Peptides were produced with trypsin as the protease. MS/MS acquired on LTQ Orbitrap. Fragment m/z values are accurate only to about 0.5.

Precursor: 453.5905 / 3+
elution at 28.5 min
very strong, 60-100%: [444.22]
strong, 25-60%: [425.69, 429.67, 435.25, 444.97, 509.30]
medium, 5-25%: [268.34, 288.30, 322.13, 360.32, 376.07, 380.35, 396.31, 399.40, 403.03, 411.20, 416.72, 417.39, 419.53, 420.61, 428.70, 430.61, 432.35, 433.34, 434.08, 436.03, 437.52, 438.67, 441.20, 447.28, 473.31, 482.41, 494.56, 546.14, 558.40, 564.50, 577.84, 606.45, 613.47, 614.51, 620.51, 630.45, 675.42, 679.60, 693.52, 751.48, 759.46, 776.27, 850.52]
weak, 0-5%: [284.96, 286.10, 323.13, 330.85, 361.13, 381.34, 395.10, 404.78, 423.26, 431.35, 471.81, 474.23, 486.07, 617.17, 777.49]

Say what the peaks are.
y2	268.34
y3	396.31
y4	509.30
y6	679.60
y10^2+	577.84
y11^2+	606.45
b7	751.48
b7^2+	376.07
b8	850.52
b8^2+	425.69
b9^2+	482.41
y8-18^2+	444.22

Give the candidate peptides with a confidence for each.
FGSR[Label:13C(6)]PEAVIQSR[Label:13C(6)] - 0.99

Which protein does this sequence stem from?
LIM domain and actin-binding protein 1 (Lima1, Q9ERG0), residues 130 to 141.

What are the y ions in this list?
y2, y3, y4, y6, y10 and y11.

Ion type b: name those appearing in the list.
b7, b8 and b9.

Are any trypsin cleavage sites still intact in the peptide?
Missed cleavages: none.